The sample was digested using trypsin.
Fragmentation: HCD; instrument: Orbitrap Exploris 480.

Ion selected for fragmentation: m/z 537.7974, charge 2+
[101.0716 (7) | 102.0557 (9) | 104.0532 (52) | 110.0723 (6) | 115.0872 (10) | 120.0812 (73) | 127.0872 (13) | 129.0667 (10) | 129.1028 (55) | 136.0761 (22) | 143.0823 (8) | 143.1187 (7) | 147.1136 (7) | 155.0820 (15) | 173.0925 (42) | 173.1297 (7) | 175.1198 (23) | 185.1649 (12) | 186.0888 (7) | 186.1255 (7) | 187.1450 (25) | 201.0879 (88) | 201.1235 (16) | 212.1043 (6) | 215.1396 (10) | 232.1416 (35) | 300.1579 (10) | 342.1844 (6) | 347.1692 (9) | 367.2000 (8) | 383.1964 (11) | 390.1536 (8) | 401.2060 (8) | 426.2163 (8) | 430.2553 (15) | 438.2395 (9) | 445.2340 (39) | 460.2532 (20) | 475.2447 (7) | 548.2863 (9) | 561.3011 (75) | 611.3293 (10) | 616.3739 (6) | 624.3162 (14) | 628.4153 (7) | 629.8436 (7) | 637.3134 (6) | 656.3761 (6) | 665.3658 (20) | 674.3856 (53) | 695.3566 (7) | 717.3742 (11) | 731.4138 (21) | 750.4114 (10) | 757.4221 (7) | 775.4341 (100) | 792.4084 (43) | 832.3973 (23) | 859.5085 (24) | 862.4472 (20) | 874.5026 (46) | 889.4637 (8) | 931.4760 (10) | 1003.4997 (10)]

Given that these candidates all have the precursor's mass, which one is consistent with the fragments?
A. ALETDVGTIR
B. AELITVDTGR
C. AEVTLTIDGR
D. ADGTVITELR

Answer C: AEVTLTIDGR. The counts of b and y ions that match are 1 for A, 4 for B, 11 for C and 1 for D.

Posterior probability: 99%
Peak identities:
- y1, 175.1198
- y2, 232.1416
- y3, 347.1692
- y4, 460.2532
- y5, 561.3011
- y6, 674.3856
- y7, 775.4341
- y8, 874.5026
- b2, 201.0879
- b3, 300.1579
- b4, 401.2060
- y6-18, 656.3761
- y7-18, 757.4221
- b4-18, 383.1964
- a2, 173.0925
- internal VT-28, 173.1297
- internal TL-28, 187.1450
- internal VT, 201.1235
- internal TL, 215.1396
- imm(E), 102.0557